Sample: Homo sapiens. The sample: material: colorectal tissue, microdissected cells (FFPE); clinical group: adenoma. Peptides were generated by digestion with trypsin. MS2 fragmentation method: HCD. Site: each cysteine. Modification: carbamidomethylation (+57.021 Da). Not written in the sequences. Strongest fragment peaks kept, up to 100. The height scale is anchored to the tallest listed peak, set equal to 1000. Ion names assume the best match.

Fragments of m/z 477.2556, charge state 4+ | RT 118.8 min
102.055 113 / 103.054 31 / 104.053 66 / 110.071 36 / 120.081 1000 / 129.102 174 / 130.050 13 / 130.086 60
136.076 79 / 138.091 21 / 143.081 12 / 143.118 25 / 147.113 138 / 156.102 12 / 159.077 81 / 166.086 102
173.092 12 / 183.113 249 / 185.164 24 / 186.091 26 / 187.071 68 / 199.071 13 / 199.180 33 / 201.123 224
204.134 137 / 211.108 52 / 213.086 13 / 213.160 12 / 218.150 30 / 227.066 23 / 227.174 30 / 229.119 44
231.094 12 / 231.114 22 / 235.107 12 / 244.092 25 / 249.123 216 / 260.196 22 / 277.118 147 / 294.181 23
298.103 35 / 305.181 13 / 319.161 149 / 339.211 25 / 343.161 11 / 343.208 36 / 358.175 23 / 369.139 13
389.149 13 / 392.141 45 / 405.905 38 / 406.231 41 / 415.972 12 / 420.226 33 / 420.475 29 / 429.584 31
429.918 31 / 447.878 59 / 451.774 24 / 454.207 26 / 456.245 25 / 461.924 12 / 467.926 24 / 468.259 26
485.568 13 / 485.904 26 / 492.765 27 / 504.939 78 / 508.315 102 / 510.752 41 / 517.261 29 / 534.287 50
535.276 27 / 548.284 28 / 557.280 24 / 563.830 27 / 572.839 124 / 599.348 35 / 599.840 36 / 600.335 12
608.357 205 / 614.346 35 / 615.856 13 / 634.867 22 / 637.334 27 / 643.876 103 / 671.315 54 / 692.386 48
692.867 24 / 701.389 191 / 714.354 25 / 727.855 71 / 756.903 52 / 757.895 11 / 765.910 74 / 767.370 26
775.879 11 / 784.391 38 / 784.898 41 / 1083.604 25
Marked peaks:
a1 102.055
immonium F 120.081
y1-H2O 129.102
y1-NH3 130.086
int AA 143.081
y1 147.113
int DA-CO 159.077
int LV-CO 185.164
int DA 187.071
a2 201.123
y2 204.134
b2-H2O 211.108
int LV 213.160
b2 229.119
int FE-CO 249.123
int FE 277.118
y3 319.161
y9+++ 339.211
b3-H2O 358.175
y11+++ 405.905
y15++++ 420.226
y15++++ 13C 420.475
y12+++ 429.584
y12+++ 13C 429.918
y8++ 451.774
y13+++ 467.926
y13+++ 13C 468.259
y9++ 508.315
y5-NH3 517.261
y5 534.287
y10-H2O++ 563.830
y10++ 572.839
y11-H2O++ 599.348
y11-NH3++ 599.840
y11++ 608.357
y12-H2O++ 634.867
b11++ 637.334
y12++ 643.876
y13-H2O++ 692.386
y13-NH3++ 692.867
y13++ 701.389
y14-H2O++ 756.903
y14++ 765.910
Plausible peptides: {"EVFEDAAEIRLVSKDGK": "99%"}
Precursor error: +4.7 ppm | Cleavages seen: 13 of 16 | Order not shown by the fragments: E1-V2, R10-L11, S13-K14